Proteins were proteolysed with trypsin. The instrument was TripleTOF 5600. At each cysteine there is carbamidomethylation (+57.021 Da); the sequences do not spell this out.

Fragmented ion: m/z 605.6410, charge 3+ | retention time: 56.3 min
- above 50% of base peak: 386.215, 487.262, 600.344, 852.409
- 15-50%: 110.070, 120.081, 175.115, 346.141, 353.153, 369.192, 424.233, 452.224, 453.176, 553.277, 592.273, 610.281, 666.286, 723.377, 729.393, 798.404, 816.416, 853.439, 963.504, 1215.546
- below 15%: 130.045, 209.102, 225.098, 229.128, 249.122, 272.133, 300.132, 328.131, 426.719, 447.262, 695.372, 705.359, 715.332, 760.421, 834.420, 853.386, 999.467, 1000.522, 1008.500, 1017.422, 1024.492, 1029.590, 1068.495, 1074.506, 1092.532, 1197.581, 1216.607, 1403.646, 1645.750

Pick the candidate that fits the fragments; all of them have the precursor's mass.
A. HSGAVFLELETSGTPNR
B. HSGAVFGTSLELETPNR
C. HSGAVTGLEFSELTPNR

Answer: C

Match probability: 0.99
Fragment ions: 386.215 (y3); 487.262 (y4); 600.344 (y5); 729.393 (y6); 816.416 (y7); 963.504 (y8); 1092.532 (y9); 225.098 (b2); 353.153 (b4); 452.224 (b5); 553.277 (b6); 723.377 (b8); 852.409 (b9); 426.719 (b9^2); 1215.546 (b12); 272.133 (y2-NH3); 369.192 (y3-NH3); 798.404 (y7-H2O); 1074.506 (y9-H2O); 592.273 (b7-H2O); 705.359 (b8-H2O); 834.420 (b9-H2O); 1068.495 (b11-H2O); 110.070 (imm. H); 120.081 (imm. F)